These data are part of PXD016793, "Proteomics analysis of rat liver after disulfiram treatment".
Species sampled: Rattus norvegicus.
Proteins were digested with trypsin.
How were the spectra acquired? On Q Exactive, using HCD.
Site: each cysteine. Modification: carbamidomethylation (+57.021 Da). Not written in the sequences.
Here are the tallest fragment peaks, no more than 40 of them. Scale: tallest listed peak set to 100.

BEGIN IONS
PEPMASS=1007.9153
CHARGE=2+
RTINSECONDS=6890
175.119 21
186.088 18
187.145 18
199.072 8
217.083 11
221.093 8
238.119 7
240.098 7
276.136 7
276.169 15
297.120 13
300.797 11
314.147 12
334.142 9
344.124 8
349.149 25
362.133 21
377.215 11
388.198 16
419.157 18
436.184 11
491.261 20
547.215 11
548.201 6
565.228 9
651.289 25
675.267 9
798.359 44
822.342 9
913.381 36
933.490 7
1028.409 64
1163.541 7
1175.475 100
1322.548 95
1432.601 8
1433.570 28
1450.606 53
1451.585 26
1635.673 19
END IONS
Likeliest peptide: ESYGQQFFDDFCNTTR
ID confidence: near certain, 99%
Formula: C87H119N23O31S; Share of listed intensity explained: 85%; Backbone bonds with an ion: 13 of 15
Marked peaks:
mz,ion
175.12,y1
186.09,int GQ
199.07,b2-H2O
217.08,b2
221.09,int YG
276.14,int QF
276.17,y2
314.15,int GQQ
349.15,int YGQ
362.13,b3-H2O
377.22,y3
419.16,b4-H2O
436.18,int SYGQ
491.26,y4
547.22,b5-H2O
548.20,b5-NH3
565.23,b5
651.29,y5
675.27,b6-H2O
798.36,y6
822.34,b7-H2O
913.38,y7
1028.41,y8
1175.48,y9
1322.55,y10
1432.60,y11-H2O
1433.57,y11-NH3
1450.61,y11
1635.67,y13